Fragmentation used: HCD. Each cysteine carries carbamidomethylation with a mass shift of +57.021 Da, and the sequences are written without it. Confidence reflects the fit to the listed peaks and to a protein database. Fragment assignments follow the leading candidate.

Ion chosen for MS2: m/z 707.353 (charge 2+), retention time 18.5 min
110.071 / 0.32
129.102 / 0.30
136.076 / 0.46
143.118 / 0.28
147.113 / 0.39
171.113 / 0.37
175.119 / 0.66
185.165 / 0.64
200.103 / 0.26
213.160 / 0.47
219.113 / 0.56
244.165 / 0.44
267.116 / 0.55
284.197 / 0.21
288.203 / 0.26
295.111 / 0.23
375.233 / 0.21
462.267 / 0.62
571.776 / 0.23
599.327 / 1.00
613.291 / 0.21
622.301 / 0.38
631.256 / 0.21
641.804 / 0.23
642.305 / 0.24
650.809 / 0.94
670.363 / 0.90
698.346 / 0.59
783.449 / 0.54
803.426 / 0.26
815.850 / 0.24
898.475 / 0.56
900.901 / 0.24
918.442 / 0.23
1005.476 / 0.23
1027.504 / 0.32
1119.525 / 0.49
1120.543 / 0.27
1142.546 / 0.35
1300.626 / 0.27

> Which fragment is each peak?
175.119: y1 +R, 288.203: y2 +I, 375.233: y3 +S, 462.267: y4 +S, 599.327: y5 +H, 670.363: y6 +A, 783.449: y7 +L, 898.475: y8 +D, 1142.546: y10 +DE, 571.776: y10^2+, 622.301: y11^2+ +T, 1300.626: y12 +G, 650.809: y12^2+, 171.113: b2 +IG, 631.256: b6, 613.291: y11-18^2+, 641.804: y12-18^2+, 642.305: y12-17^2+, 143.118: a2, 244.165: a3, 698.346: p-18^2+, 110.071: imm. H

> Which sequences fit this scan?
IGTDEDLAHSSIR
Confidence in the match: 0.99

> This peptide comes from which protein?
Cysteine desulfurase (NFS1, Q9Y697), residues 395 to 407.

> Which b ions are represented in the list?
b2 and b6.

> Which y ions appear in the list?
y1, y2, y3, y4, y5, y6, y7, y8, y10, y11 and y12.